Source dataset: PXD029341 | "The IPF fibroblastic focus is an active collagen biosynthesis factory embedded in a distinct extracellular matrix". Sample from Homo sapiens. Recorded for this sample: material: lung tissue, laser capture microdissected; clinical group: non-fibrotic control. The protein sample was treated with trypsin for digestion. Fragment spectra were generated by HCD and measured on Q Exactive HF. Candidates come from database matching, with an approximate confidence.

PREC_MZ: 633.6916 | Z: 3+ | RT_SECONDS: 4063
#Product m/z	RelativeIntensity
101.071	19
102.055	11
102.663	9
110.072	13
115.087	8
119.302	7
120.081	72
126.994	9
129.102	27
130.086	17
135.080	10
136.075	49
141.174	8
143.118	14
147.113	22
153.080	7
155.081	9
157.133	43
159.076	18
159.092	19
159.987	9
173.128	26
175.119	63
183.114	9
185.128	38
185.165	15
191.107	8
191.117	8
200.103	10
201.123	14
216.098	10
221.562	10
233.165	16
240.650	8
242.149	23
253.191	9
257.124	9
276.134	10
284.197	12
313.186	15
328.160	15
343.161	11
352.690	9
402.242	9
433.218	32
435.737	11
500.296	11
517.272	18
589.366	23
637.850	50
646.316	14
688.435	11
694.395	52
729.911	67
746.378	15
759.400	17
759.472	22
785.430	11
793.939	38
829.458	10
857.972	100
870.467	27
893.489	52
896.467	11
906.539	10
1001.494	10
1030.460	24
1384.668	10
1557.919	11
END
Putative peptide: LAGAQAIFEAQQLAGVRR
Conf.: 0.90
Mods: none
Chemical formula: C83H139N27O24
Theoretical neutral mass: 1898.0486 Da
Mass error: +2.3 ppm
Share of listed intensity explained: 49%
Cleavages seen: 8 of 17
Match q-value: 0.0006
Source protein: Carabin (TBC1D10C, Q8IV04)
Position in protein: 368-385
Measured neutral mass: 1898.053 Da
Residues whose order the peaks leave open: F8-R17
Fragment matches:
- 175.119: y1
- 637.850: y11^2
- 694.395: y12^2
- 729.911: y13^2
- 793.939: y14^2
- 829.458: y15^2
- 857.972: y16^2
- 893.489: y17^2
- 185.128: b2
- 242.149: b3
- 313.186: b4
- 785.430: y14-NH3^2
- 157.133: a2
- 200.103: internal AQ
- 257.124: internal QQ
- 328.160: internal AQQ
- 101.071: Q immonium
- 102.055: E immonium
- 120.081: F immonium